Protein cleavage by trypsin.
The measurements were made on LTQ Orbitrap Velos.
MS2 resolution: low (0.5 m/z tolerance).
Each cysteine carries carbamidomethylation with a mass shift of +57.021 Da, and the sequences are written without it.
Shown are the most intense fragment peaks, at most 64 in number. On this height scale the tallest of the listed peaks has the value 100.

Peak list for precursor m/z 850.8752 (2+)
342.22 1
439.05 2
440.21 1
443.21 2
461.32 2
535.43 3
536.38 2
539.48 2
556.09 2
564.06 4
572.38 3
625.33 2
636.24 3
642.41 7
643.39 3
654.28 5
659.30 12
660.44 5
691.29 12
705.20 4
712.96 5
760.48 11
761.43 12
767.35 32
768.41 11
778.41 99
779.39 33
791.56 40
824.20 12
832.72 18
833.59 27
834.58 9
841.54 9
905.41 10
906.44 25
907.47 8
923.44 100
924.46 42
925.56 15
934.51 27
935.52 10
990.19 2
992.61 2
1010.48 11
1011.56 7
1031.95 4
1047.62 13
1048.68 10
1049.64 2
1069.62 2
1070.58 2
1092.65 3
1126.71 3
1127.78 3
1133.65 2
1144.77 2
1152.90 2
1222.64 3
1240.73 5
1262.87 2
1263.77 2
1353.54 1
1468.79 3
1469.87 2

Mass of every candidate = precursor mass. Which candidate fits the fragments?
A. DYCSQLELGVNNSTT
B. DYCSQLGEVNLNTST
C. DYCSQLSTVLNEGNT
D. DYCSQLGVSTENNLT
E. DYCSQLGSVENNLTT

Chosen: D (DYCSQLGVSTENNLT).

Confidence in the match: 99%
Peak labels:
439.05: b3
461.32: y4
572.38: y5-H2O
636.24: b5-H2O
654.28: b5
691.29: y6
760.48: y7-H2O
761.43: y7-NH3
767.35: b6
768.41: b6 iso1
778.41: y7
779.39: y7 iso1
905.41: b8-H2O
906.44: b8-NH3
907.47: b8-NH3 iso1
923.44: b8
924.46: b8 iso1
934.51: y9
935.52: y9 iso1
992.61: b9-H2O
1010.48: b9
1011.56: b9 iso1
1047.62: y10
1048.68: y10 iso1
1222.64: b11-H2O
1240.73: b11
1468.79: b13
1469.87: b13 iso1